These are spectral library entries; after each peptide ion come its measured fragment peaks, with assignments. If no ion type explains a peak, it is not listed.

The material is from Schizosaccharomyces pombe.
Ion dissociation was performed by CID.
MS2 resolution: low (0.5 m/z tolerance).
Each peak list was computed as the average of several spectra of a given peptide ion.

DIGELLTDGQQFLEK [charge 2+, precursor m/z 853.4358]
m/z=276.2 | y=6 | annotation=y(2)
m/z=389.3 | y=15 | annotation=y(3)
m/z=510.3 | y=12 | annotation=b(5)-H2O
m/z=528.3 | y=13 | annotation=b(5)
m/z=536.3 | y=30 | annotation=y(4)
m/z=623.4 | y=8 | annotation=b(6)-H2O
m/z=641.4 | y=38 | annotation=b(6)
m/z=646.3 | y=8 | annotation=y(5)-H2O or y(11)++
m/z=664.4 | y=18 | annotation=y(5)
m/z=739.5 | y=21 | annotation=y(13)++
m/z=742.4 | y=21 | annotation=b(7)
m/z=832.3 | y=16 | annotation=y(7)-NH3
m/z=839.4 | y=17 | annotation=b(8)-H2O
m/z=844.6 | y=27 | annotation=prec-H2O++
m/z=896.5 | y=4 | annotation=b(9)-H2O
m/z=914.5 | y=10 | annotation=b(9)
m/z=964.5 | y=56 | annotation=y(8)
m/z=1024.4 | y=5 | annotation=b(10)-H2O
m/z=1042.4 | y=15 | annotation=b(10)
m/z=1047.4 | y=9 | annotation=y(9)-H2O
m/z=1065.5 | y=100 | annotation=y(9)
m/z=1066.5 | y=24 | annotation=y(9) 13C
m/z=1152.6 | y=6 | annotation=b(11)-H2O
m/z=1160.6 | y=10 | annotation=y(10)-H2O
m/z=1170.4 | y=21 | annotation=b(11)
m/z=1178.5 | y=50 | annotation=y(10)
m/z=1179.6 | y=16 | annotation=y(10) 13C
m/z=1273.6 | y=6 | annotation=y(11)-H2O
m/z=1291.5 | y=20 | annotation=y(11)
m/z=1299.5 | y=10 | annotation=b(12)-H2O
m/z=1317.6 | y=19 | annotation=b(12)
m/z=1318.6 | y=8 | annotation=b(12) 13C
m/z=1430.6 | y=26 | annotation=b(13)
m/z=1431.4 | y=12 | annotation=b(13) 13C
m/z=1541.6 | y=9 | annotation=b(14)-H2O
m/z=1559.6 | y=27 | annotation=b(14)
m/z=1560.6 | y=16 | annotation=b(14) 13C
Chance of being right: 99%

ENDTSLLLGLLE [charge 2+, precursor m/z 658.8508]
m/z=261.2 | y=18 | annotation=y(2)
m/z=374.3 | y=4 | annotation=y(3)
m/z=431.2 | y=44 | annotation=y(4)
m/z=460.2 | y=2 | annotation=b(4)
m/z=544.3 | y=37 | annotation=y(5)
m/z=547.2 | y=5 | annotation=b(5)
m/z=632.2 | y=6 | annotation=a(6)
m/z=643.3 | y=12 | annotation=b(6)-NH3
m/z=644.3 | y=3 | annotation=b(6)-NH3 13C
m/z=755.3 | y=8 | annotation=b(7)-H2O
m/z=756.3 | y=13 | annotation=b(7)-NH3
m/z=770.5 | y=10 | annotation=y(7)
m/z=773.4 | y=29 | annotation=b(7)
m/z=868.4 | y=11 | annotation=b(8)-H2O
m/z=869.4 | y=12 | annotation=b(8)-NH3
m/z=886.3 | y=100 | annotation=b(8)
m/z=925.5 | y=2 | annotation=b(9)-H2O
m/z=943.4 | y=9 | annotation=b(9)
m/z=1038.6 | y=7 | annotation=b(10)-H2O
m/z=1056.5 | y=46 | annotation=b(10)
m/z=1151.5 | y=3 | annotation=b(11)-H2O
m/z=1169.5 | y=30 | annotation=b(11)
Chance of being right: 99%

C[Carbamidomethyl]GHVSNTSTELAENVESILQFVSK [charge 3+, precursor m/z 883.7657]
m/z=333.2 | y=3 | annotation=y(3)
m/z=480.3 | y=17 | annotation=y(4)
m/z=481.3 | y=2 | annotation=y(4) 13C
m/z=608.4 | y=13 | annotation=y(5)
m/z=609.3 | y=2 | annotation=y(5) 13C
m/z=629.3 | y=3 | annotation=b(12)++
m/z=721.5 | y=16 | annotation=y(6)
m/z=722.5 | y=5 | annotation=y(6) 13C
m/z=800.5 | y=20 | annotation=b(15)++
m/z=834.5 | y=7 | annotation=y(7)
m/z=835.4 | y=3 | annotation=y(7) 13C
m/z=865.1 | y=16 | annotation=b(16)++
m/z=908.5 | y=4 | annotation=b(17)++
m/z=921.5 | y=13 | annotation=y(8)
m/z=922.5 | y=4 | annotation=y(8) 13C
m/z=947.5 | y=10 | annotation=y(17)++
m/z=965.1 | y=14 | annotation=b(18)++
m/z=1012.6 | y=13 | annotation=b(19)-H2O++
m/z=1021.7 | y=22 | annotation=b(19)++
m/z=1050.6 | y=18 | annotation=y(9)
m/z=1051.7 | y=6 | annotation=y(9) 13C
m/z=1085.6 | y=49 | annotation=b(20)++
m/z=1150.5 | y=8 | annotation=b(21)-NH3++ or b(21)-H2O++
m/z=1159.2 | y=17 | annotation=b(21)++
m/z=1199.7 | y=26 | annotation=b(22)-H2O++
m/z=1208.7 | y=100 | annotation=b(22)++
m/z=1252.1 | y=22 | annotation=b(23)++
Chance of being right: 99%

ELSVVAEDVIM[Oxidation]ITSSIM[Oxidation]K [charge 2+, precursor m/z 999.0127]
m/z=294.2 | y=12 | annotation=y(2)
m/z=407.3 | y=12 | annotation=y(3)
m/z=494.3 | y=34 | annotation=y(4)
m/z=528.5 | y=15 | annotation=y(9)++ or b(5)
m/z=581.4 | y=100 | annotation=y(5)
m/z=582.3 | y=14 | annotation=y(5) 13C
m/z=682.4 | y=71 | annotation=y(6)
m/z=683.3 | y=18 | annotation=y(6) 13C
m/z=728.2 | y=10 | annotation=b(7)
m/z=795.4 | y=31 | annotation=y(7)
m/z=796.4 | y=16 | annotation=y(7) 13C
m/z=825.4 | y=12 | annotation=b(8)-H2O
m/z=878.3 | y=17 | annotation=y(16)++
m/z=924.4 | y=32 | annotation=b(9)-H2O or y(8)-H2O
m/z=942.5 | y=74 | annotation=y(8) or b(9)
m/z=1037.4 | y=19 | annotation=b(10)-H2O or y(9)-H2O
m/z=1055.4 | y=60 | annotation=y(9)
m/z=1056.4 | y=23 | annotation=y(9) 13C
m/z=1154.7 | y=12 | annotation=y(10)
m/z=1184.6 | y=18 | annotation=b(11)-H2O
m/z=1202.8 | y=10 | annotation=b(11)
m/z=1252.6 | y=9 | annotation=y(11)-NH3
m/z=1269.8 | y=27 | annotation=y(11)
m/z=1297.7 | y=17 | annotation=b(12)-H2O
m/z=1315.6 | y=28 | annotation=b(12)
m/z=1316.7 | y=13 | annotation=b(12) 13C
m/z=1380.6 | y=12 | annotation=y(12)-H2O
m/z=1398.6 | y=75 | annotation=y(12)
m/z=1399.6 | y=24 | annotation=y(12) 13C
m/z=1416.7 | y=59 | annotation=b(13)
m/z=1417.7 | y=41 | annotation=b(13) 13C
m/z=1469.5 | y=40 | annotation=y(13)
m/z=1485.7 | y=24 | annotation=b(14)-H2O
m/z=1486.6 | y=12 | annotation=b(14)-H2O 13C
m/z=1503.5 | y=17 | annotation=b(14)
m/z=1568.7 | y=13 | annotation=y(14)
m/z=1591.0 | y=11 | annotation=b(15)
m/z=1667.8 | y=23 | annotation=y(15)
Chance of being right: 99%